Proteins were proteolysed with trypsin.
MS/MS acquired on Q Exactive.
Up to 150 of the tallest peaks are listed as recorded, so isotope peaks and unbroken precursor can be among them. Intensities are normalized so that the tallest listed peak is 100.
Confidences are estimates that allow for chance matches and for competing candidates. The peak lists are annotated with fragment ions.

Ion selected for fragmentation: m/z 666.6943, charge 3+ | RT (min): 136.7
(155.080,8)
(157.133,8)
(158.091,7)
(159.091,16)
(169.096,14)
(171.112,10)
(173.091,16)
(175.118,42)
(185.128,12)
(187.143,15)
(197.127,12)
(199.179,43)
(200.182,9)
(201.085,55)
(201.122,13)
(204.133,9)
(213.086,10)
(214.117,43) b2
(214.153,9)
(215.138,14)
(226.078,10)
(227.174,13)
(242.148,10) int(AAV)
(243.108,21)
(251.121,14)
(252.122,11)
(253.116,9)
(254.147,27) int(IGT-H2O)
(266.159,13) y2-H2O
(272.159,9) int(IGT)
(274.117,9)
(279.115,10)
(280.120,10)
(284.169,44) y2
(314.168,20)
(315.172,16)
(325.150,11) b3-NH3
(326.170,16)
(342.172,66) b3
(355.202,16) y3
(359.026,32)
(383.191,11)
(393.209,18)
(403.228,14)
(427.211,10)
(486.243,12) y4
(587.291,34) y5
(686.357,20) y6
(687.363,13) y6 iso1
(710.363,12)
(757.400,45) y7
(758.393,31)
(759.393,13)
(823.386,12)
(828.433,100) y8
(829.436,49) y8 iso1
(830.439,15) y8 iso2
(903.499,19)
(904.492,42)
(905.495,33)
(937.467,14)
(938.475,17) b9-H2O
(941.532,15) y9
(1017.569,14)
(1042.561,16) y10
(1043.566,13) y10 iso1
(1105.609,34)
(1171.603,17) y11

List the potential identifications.
VNQIGTLTETIAAVTMAHK
Match probability: 99%

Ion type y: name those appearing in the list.
y2, y3, y4, y5, y6, y7, y8, y9, y10 and y11.